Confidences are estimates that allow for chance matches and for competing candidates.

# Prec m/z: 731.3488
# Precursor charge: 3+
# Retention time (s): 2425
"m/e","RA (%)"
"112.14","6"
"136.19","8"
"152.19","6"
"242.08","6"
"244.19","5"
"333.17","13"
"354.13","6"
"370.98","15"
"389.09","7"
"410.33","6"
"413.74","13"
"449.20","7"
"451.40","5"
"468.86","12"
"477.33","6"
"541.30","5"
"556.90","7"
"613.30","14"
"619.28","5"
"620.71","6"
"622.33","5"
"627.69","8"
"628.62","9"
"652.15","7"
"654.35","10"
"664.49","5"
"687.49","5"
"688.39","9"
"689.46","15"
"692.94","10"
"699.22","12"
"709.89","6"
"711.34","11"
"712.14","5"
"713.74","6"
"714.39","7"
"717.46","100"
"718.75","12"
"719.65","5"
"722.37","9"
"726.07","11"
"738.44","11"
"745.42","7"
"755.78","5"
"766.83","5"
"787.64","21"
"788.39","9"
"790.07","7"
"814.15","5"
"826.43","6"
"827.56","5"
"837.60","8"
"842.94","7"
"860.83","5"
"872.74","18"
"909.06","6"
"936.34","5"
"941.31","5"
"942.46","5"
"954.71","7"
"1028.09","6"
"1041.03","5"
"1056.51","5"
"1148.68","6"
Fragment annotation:
- 333.17: y3
- 689.46: y7
- 826.43: y8
- 413.74: y8²⁺
- 954.71: y10
- 652.15: y13²⁺
- 687.49: y14²⁺
- 787.64: y16²⁺
- 872.74: y18²⁺
- 941.31: y19²⁺
- 449.20: b4
- 619.28: b6
- 410.33: b8²⁺
Hits:
  [Carbamyl]-GPNHAVVTAC[Carbamidomethyl]STGAHAIGDASR: fair
Precursor neutral mass: 2191.025 Da

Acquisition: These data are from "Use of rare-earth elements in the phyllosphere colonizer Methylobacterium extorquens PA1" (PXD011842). This sample is of Methylorubrum extorquens PA1 origin. The sample: strain: PA1; material: bacterial cells. The protein sample was treated with trypsin for digestion. Fragmentation: HCD; instrument: Orbitrap Fusion. The fragment scans are low resolution (about ±0.5 m/z).